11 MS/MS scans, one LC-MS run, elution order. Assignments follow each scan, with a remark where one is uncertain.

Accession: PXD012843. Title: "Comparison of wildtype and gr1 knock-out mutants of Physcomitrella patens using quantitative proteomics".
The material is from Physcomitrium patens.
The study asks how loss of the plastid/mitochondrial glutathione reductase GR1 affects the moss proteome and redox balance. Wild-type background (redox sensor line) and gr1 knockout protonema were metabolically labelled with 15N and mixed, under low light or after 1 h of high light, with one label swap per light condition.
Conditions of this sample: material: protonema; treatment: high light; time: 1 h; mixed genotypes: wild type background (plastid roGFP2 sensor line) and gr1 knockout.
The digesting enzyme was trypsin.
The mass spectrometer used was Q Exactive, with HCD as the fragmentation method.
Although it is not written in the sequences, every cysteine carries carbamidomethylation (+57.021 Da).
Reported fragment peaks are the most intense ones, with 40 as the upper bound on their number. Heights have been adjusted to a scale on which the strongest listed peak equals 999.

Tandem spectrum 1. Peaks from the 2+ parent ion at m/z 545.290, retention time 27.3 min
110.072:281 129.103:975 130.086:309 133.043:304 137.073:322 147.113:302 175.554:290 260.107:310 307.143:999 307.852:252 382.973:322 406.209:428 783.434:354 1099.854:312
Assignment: KDQAQIVCK
Match confidence: 0.90
Peak identities:
110.072 281 unknown
129.103 975 y1-H2O
130.086 309 y1-NH3
133.043 304 imm. C(cam)
137.073 322 unknown
147.113 302 y1
175.554 290 unknown
260.107 310 int VC
307.143 999 y2
307.852 252 unknown
382.973 322 unknown
406.209 428 y3
783.434 354 b7
1099.854 312 unknown

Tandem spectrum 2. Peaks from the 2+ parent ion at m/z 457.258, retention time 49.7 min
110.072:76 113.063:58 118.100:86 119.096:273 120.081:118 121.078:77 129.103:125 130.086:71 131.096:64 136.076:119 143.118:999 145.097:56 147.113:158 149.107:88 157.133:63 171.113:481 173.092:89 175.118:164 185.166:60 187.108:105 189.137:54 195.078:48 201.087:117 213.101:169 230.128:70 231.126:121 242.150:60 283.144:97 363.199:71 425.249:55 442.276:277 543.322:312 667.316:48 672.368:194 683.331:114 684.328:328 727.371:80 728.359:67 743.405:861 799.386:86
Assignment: AVAETPAVR
Match confidence: 0.99
Peak identities:
110.072 76 unknown
113.063 58 unknown
118.100 86 unknown
119.096 273 unknown
120.081 118 unknown
121.078 77 unknown
129.103 125 unknown
130.086 71 unknown
131.096 64 unknown
136.076 119 unknown
143.118 999 a2
145.097 56 unknown
147.113 158 unknown
149.107 88 unknown
157.133 63 unknown
171.113 481 b2
173.092 89 int AE-CO
175.118 164 y1
185.166 60 unknown
187.108 105 unknown
189.137 54 unknown
195.078 48 unknown
201.087 117 int AE
213.101 169 unknown
230.128 70 unknown
231.126 121 unknown
242.150 60 b3
283.144 97 unknown
363.199 71 y7-H2O++
425.249 55 y4-NH3
442.276 277 y4
543.322 312 y5
667.316 48 unknown
672.368 194 y6
683.331 114 unknown
684.328 328 unknown
727.371 80 unknown
728.359 67 unknown
743.405 861 y7
799.386 86 unknown

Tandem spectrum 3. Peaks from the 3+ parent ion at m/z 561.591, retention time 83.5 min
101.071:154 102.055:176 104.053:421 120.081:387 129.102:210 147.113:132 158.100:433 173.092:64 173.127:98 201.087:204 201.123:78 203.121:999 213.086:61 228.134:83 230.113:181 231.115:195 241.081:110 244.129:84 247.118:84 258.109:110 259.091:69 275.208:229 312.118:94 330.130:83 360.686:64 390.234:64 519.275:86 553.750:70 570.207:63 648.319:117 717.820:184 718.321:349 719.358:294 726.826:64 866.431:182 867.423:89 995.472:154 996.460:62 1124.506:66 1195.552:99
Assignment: MVQEAEEFAEEDKK
Match confidence: 0.99
Peak identities:
101.071 154 imm. Q
102.055 176 imm. E
104.053 421 imm. M
120.081 387 imm. F
129.102 210 y1-H2O
147.113 132 y1
158.100 433 unknown
173.092 64 int EA-CO
173.127 98 unknown
201.087 204 int EA
201.123 78 unknown
203.121 999 a2
213.086 61 unknown
228.134 83 int VQ
230.113 181 int QE-CO
231.115 195 b2
241.081 110 int EE-H2O
244.129 84 int DK
247.118 84 unknown
258.109 110 int QE
259.091 69 int EE
275.208 229 y2
312.118 94 int EAE-H2O
330.130 83 int EAE
360.686 64 unknown
390.234 64 y3
519.275 86 y4
553.750 70 y9-H2O++
570.207 63 unknown
648.319 117 y5
717.820 184 y12-H2O++
718.321 349 y12-NH3++
719.358 294 y6
726.826 64 y12++
866.431 182 y7
867.423 89 unknown
995.472 154 y8
996.460 62 unknown
1124.506 66 y9
1195.552 99 y10

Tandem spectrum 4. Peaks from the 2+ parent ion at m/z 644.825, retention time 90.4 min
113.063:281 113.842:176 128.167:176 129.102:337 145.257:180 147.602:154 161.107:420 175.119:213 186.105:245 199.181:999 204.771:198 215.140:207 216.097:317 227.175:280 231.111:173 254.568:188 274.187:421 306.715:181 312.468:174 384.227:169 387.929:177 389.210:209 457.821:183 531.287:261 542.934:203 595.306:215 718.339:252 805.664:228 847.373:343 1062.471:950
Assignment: LISQEDVDDVR
Match confidence: 0.99
Peak identities:
113.063 281 unknown
113.842 176 unknown
128.167 176 unknown
129.102 337 unknown
145.257 180 unknown
147.602 154 unknown
161.107 420 unknown
175.119 213 y1
186.105 245 unknown
199.181 999 a2
204.771 198 unknown
215.140 207 unknown
216.097 317 int SQ
227.175 280 b2
231.111 173 unknown
254.568 188 unknown
274.187 421 y2
306.715 181 unknown
312.468 174 unknown
384.227 169 unknown
387.929 177 unknown
389.210 209 y3
457.821 183 unknown
531.287 261 unknown
542.934 203 unknown
595.306 215 unknown
718.339 252 y6
805.664 228 unknown
847.373 343 y7
1062.471 950 y9

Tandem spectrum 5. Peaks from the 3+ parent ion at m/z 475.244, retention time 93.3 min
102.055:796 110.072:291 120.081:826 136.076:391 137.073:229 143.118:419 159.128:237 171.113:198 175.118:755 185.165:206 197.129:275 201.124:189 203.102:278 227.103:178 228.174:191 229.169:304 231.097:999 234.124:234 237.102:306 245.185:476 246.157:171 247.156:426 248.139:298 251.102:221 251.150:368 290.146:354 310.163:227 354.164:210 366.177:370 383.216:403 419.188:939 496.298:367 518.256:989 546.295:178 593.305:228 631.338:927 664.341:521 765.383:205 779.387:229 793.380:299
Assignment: LHDINAELVEDR
Match confidence: 0.99
Peak identities:
102.055 796 imm. E
110.072 291 imm. H
120.081 826 unknown
136.076 391 unknown
137.073 229 unknown
143.118 419 unknown
159.128 237 unknown
171.113 198 unknown
175.118 755 y1
185.165 206 unknown
197.129 275 unknown
201.124 189 unknown
203.102 278 unknown
227.103 178 unknown
228.174 191 unknown
229.169 304 unknown
231.097 999 unknown
234.124 234 unknown
237.102 306 unknown
245.185 476 unknown
246.157 171 unknown
247.156 426 unknown
248.139 298 unknown
251.102 221 unknown
251.150 368 b2
290.146 354 y2
310.163 227 unknown
354.164 210 unknown
366.177 370 b3
383.216 403 unknown
419.188 939 y3
496.298 367 unknown
518.256 989 y4
546.295 178 unknown
593.305 228 b5
631.338 927 y5
664.341 521 b6
765.383 205 a7
779.387 229 unknown
793.380 299 b7

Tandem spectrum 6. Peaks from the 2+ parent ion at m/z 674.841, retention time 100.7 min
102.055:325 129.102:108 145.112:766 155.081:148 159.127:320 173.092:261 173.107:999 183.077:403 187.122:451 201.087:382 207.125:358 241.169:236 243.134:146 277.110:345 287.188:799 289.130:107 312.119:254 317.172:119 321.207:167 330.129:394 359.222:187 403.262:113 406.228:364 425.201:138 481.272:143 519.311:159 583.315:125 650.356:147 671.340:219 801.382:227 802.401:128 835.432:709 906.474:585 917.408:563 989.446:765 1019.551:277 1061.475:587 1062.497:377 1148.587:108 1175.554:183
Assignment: EAELAGQMIGTTK
Match confidence: 0.99
Peak identities:
102.055 325 a1
129.102 108 y1-H2O
145.112 766 unknown
155.081 148 unknown
159.127 320 unknown
173.092 261 a2
173.107 999 unknown
183.077 403 b2-H2O
187.122 451 unknown
201.087 382 b2
207.125 358 unknown
241.169 236 unknown
243.134 146 unknown
277.110 345 unknown
287.188 799 unknown
289.130 107 unknown
312.119 254 b3-H2O
317.172 119 y6-NH3++
321.207 167 unknown
330.129 394 b3
359.222 187 unknown
403.262 113 unknown
406.228 364 y4
425.201 138 b4-H2O
481.272 143 unknown
519.311 159 y5
583.315 125 unknown
650.356 147 y6
671.340 219 unknown
801.382 227 unknown
802.401 128 unknown
835.432 709 y8
906.474 585 y9
917.408 563 unknown
989.446 765 unknown
1019.551 277 y10
1061.475 587 unknown
1062.497 377 unknown
1148.587 108 y11
1175.554 183 unknown

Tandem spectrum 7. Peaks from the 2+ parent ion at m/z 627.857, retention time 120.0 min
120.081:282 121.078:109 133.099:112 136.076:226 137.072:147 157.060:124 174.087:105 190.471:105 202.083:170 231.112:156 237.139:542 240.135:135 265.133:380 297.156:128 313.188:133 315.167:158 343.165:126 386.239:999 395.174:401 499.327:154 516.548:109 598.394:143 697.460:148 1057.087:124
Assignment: NSLENVVIPAAK
Match confidence: 0.99
Peak identities:
120.081 282 unknown
121.078 109 unknown
133.099 112 unknown
136.076 226 unknown
137.072 147 unknown
157.060 124 unknown
174.087 105 a2
190.471 105 unknown
202.083 170 b2
231.112 156 unknown
237.139 542 unknown
240.135 135 int PAA
265.133 380 unknown
297.156 128 b3-H2O
313.188 133 int NVV
315.167 158 b3
343.165 126 unknown
386.239 999 y4
395.174 401 unknown
499.327 154 y5
516.548 109 unknown
598.394 143 y6
697.460 148 y7
1057.087 124 unknown

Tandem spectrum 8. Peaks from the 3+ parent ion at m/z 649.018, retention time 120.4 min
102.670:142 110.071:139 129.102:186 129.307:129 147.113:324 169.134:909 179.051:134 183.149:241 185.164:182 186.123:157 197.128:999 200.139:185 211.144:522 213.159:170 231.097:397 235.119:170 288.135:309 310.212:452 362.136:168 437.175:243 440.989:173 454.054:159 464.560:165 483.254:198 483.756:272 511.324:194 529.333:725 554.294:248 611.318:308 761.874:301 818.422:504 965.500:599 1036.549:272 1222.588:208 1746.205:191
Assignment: IPVISNVDAAPHSDPATIK
Match confidence: 0.99
Peak identities:
102.670 142 unknown
110.071 139 imm. H
129.102 186 y1-H2O
129.307 129 unknown
147.113 324 y1
169.134 909 int PV-CO
179.051 134 unknown
183.149 241 a2
185.164 182 int VI-CO
186.123 157 unknown
197.128 999 int PV
200.139 185 unknown
211.144 522 b2
213.159 170 int VI
231.097 397 unknown
235.119 170 int PH
288.135 309 unknown
310.212 452 b3
362.136 168 unknown
437.175 243 int PHSD
440.989 173 unknown
454.054 159 unknown
464.560 165 unknown
483.254 198 y9++
483.756 272 unknown
511.324 194 y5-H2O
529.333 725 y5
554.294 248 y11++
611.318 308 y18+++
761.874 301 y15++
818.422 504 y16++
965.500 599 y9
1036.549 272 y10
1222.588 208 y12
1746.205 191 unknown

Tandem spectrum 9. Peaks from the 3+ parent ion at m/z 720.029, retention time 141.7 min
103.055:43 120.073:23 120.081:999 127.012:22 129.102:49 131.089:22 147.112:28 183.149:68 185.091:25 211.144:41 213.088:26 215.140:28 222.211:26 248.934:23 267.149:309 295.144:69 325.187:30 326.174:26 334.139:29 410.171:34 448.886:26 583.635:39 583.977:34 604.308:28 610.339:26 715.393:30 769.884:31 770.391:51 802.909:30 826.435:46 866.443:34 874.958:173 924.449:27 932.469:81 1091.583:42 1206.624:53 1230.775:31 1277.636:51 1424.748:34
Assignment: FFDPLNFADTEDKKETLK
Match confidence: 0.99
Peak identities:
103.055 43 unknown
120.073 23 unknown
120.081 999 imm. F
127.012 22 unknown
129.102 49 y1-H2O
131.089 22 unknown
147.112 28 y1
183.149 68 int PL-CO
185.091 25 int DP-CO
211.144 41 int PL
213.088 26 int DP
215.140 28 int TL
222.211 26 unknown
248.934 23 unknown
267.149 309 a2
295.144 69 b2
325.187 30 int PLN
326.174 26 unknown
334.139 29 int FAD
410.171 34 b3
448.886 26 unknown
583.635 39 unknown
583.977 34 unknown
604.308 28 unknown
610.339 26 unknown
715.393 30 unknown
769.884 31 y13++
770.391 51 y13++ isotope
802.909 30 unknown
826.435 46 y14++
866.443 34 y15-NH3++
874.958 173 y15++
924.449 27 unknown
932.469 81 y16++
1091.583 42 y9
1206.624 53 y10
1230.775 31 unknown
1277.636 51 y11
1424.748 34 y12

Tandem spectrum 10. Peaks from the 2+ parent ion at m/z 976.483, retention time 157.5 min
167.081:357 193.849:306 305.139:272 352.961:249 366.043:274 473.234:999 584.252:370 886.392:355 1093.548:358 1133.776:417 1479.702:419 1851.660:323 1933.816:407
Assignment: NAHNFPLDLASVEAPSVNG
Match confidence: 0.60
Peak identities:
167.081 357 unknown
193.849 306 unknown
305.139 272 b3-H2O
352.961 249 unknown
366.043 274 unknown
473.234 999 y5
584.252 370 b5
886.392 355 unknown
1093.548 358 b10
1133.776 417 unknown
1479.702 419 b14
1851.660 323 unknown
1933.816 407 unknown

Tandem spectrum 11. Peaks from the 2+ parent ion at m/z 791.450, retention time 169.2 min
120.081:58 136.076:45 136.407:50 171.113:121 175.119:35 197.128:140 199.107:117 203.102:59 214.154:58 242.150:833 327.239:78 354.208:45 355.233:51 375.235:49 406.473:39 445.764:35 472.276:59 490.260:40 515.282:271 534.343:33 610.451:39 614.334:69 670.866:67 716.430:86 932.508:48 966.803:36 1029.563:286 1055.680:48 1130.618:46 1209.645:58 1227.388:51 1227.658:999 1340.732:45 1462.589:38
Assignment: GAILPTPTDLIDTVR
Match confidence: 0.98
Peak identities:
120.081 58 unknown
136.076 45 unknown
136.407 50 unknown
171.113 121 int PT-CO
175.119 35 y1
197.128 140 unknown
199.107 117 int PT
203.102 59 unknown
214.154 58 a3
242.150 833 b3
327.239 78 a4
354.208 45 unknown
355.233 51 b4
375.235 49 y3
406.473 39 unknown
445.764 35 unknown
472.276 59 unknown
490.260 40 y4
515.282 271 y9++
534.343 33 unknown
610.451 39 unknown
614.334 69 y11++
670.866 67 y12++
716.430 86 y6
932.508 48 y8
966.803 36 unknown
1029.563 286 y9
1055.680 48 unknown
1130.618 46 y10
1209.645 58 y11-H2O
1227.388 51 unknown
1227.658 999 y11
1340.732 45 y12
1462.589 38 unknown